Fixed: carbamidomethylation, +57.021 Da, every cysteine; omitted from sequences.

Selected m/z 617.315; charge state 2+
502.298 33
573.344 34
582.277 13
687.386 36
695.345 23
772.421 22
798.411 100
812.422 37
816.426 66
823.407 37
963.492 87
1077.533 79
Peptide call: GVNFT(fo)NAVIDR
Est. probability: 0.90
Modifications: formylation on T5; Calculated mass: 1232.6150 Da; Explained intensity: 77%; Bond coverage: 6 of 10; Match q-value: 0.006
Ion assignments:
ion	m/z
y(4)	502.30
y(5)	573.34
y(6)	687.39
y(7)	816.43
y(8)	963.49
y(9)	1077.53
y(7)-18	798.41

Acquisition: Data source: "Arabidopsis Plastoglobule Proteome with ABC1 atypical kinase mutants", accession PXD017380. Organism of origin: Arabidopsis thaliana. Sample conditions: strain: Col-0; time: 2.5 weeks growth; medium: soil, 16 hour photoperiod. Peptides were produced with trypsin as the protease. Measured on Q Exactive.